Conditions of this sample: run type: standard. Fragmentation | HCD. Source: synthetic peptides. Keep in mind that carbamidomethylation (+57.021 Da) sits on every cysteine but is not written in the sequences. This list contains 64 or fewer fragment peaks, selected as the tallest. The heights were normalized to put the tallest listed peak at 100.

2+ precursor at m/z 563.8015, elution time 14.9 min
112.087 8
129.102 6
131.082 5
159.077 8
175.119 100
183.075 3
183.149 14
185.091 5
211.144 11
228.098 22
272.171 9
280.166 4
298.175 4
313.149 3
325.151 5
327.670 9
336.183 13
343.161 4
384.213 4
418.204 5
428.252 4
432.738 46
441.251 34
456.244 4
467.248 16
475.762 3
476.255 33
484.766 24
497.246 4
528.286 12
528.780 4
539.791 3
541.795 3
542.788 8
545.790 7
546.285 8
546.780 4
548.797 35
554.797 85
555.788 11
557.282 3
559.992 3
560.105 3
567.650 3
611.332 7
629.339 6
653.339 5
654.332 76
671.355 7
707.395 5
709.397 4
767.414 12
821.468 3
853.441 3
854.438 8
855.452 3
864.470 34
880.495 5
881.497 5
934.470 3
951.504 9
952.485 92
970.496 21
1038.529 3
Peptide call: ASSPLPRQDR 99%
Molecular formula: C46H79N17O16
Explained peaks:
175.119 y1+
952.485 b9+
554.797 precursor-H2O++
654.332 y5-NH3+
432.738 y7-NH3++
864.470 y7-NH3+
441.251 y7++
476.255 y8-NH3++
484.766 y8++
228.098 b3-H2O+
183.149 internal-PL-CO
336.183 y5++
528.286 y9++
767.414 y6-NH3+
211.144 internal-PL
327.670 y5-NH3++
951.504 y8-NH3+
112.087 immonium R-NH3
159.077 b2+
671.355 y5+
418.204 y3+
325.151 b4-H2O+
185.091 internal-SP
131.082 a2+
881.497 y7+
709.397 b7+
280.166 internal-SPL-H2O
384.213 y6-NH3++
428.252 a5+
456.244 b5+
497.246 internal-PRQD
343.161 b4+
298.175 internal-SPL
475.762 y8-H2O++
557.282 y4-NH3+
934.470 b9-H2O+
1038.529 y9-NH3+